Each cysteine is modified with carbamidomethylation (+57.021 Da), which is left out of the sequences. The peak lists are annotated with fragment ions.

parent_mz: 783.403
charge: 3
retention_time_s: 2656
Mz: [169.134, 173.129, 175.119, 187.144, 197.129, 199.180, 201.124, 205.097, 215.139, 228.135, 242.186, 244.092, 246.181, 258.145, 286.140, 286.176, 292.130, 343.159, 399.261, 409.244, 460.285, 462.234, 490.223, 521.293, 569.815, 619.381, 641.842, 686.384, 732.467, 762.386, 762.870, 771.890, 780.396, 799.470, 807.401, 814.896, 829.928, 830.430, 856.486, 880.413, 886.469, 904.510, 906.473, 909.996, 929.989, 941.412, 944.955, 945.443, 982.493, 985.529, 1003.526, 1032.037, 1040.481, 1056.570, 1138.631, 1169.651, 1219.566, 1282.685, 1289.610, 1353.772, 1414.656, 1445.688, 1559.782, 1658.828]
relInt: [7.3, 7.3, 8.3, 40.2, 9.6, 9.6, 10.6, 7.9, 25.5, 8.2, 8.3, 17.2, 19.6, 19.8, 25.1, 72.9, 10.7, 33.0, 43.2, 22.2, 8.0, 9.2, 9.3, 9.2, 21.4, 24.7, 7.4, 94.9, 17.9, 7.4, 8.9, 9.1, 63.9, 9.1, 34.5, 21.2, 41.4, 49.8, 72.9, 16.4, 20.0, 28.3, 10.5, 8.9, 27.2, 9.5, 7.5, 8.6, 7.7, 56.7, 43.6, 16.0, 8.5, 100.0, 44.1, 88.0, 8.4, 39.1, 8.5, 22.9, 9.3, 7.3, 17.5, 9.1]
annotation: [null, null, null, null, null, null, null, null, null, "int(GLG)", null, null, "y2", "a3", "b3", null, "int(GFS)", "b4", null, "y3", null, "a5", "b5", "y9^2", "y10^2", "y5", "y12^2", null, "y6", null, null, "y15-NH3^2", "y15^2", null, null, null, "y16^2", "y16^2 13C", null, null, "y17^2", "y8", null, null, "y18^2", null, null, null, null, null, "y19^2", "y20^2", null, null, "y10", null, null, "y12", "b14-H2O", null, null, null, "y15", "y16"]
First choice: DGLGFSIVGGYGSPHGDLPIYVK, high, 99%
Backbone bonds with an ion: 14 of 22
From protein: Multiple PDZ domain protein (MPDZ, O75970)
Position in protein: 1995-2017
Neutral mass: 2347.187 Da
Residues the ladder does not order: D1-L3, G9-Y11, G12-S13, G16-D17, P19-I20, V22-K23

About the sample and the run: In terms of species, the sample is from Homo sapiens. Sample details: run type: fraction series; strain: Hep3B; material: cells; health: hepatocellular carcinoma; method: Q Exactive, data-dependent LC-MS/MS; fraction: fraction 12. How were the ions fragmented? By HCD.